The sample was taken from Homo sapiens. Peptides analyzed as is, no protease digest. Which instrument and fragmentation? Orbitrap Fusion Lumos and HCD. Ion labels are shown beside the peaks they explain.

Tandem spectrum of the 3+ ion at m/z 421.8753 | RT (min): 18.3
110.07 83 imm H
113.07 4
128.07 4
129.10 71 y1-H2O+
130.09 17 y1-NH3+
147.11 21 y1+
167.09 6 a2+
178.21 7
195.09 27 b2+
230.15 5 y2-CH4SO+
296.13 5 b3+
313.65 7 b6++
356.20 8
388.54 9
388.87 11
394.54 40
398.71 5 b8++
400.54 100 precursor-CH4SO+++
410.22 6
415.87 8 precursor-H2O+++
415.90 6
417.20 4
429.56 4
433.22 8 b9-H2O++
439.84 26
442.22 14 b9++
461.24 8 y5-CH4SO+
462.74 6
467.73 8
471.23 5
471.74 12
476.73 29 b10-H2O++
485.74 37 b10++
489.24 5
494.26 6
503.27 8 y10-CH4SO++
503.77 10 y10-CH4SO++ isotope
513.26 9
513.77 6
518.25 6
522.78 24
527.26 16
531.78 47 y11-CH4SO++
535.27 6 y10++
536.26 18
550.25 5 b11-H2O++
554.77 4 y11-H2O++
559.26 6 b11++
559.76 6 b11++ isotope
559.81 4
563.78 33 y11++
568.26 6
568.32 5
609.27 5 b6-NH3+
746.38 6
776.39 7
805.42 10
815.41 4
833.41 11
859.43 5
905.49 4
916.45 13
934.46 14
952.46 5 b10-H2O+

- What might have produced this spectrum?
  * HGTSSRIGSSM[+15.9949]K, probability 99%

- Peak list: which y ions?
  y1, y10 and y11.